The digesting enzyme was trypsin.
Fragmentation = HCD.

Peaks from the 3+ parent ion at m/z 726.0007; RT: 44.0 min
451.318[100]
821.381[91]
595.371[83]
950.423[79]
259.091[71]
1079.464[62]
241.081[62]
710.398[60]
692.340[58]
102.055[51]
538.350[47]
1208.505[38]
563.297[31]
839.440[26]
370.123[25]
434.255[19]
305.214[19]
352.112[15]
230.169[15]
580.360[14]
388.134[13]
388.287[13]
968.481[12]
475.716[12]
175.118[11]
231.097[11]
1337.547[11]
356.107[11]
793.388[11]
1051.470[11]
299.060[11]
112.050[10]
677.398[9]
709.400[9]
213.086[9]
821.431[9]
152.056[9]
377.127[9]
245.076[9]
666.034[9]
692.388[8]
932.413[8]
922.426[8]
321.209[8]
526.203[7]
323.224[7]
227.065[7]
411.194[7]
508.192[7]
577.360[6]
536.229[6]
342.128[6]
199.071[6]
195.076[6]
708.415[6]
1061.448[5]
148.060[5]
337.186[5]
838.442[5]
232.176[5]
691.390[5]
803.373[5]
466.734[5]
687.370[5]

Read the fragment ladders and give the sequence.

The precursor, m/z 726.0007 with charge state 3+, has neutral mass 2174.980 Da.

Start at 19.018 (water plus a proton) and follow the y series from the C-terminus:
y1 451.318: +432.300 = K(+304.21)
y2 538.350: +87.032 = S
y3 595.371: +57.021 = G
y4 710.398: +115.027 = D
y5 839.440: +129.042 = E
y6 968.481: +129.041 = E
Final y -> MH+: 1207.51 = an unassigned stretch

b-ion series, N-terminus onward, starting at 1.007 (a proton):
b1 434.255: +433.248 = E with the terminal +304.21
b2 563.297: +129.042 = E
b3 692.340: +129.043 = E
b4 821.381: +129.041 = E
b5 950.423: +129.042 = E
b6 1079.464: +129.041 = E
b7 1208.505: +129.041 = E
b8 1337.547: +129.042 = E

The peptide assignment is (+304.21)-EEEEEEEEEDGSK(+304.21), for which the calculated mass is 2174.984 Da.

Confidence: secure, 99%
Ions assigned:
ion	m/z
imm(E)	102.055
ED-H2O internal	227.065
EE-CO internal	231.097
EE-H2O internal	241.081
ED internal	245.076
EE internal	259.091
whole tag	305.214
EEE-H2O internal	370.123
EEE internal	388.134
b1	434.255
y1	451.318
y2	538.350
b2	563.297
y3-H2O	577.360
y3	595.371
b3	692.340
y4-H2O	692.388
y4	710.398
a4	793.388
b4-H2O	803.373
b4	821.381
y5-H2O	821.431
y5	839.440
a5	922.426
b5-H2O	932.413
b5	950.423
y6	968.481
a6	1051.470
b6-H2O	1061.448
b6	1079.464
b7	1208.505
b8	1337.547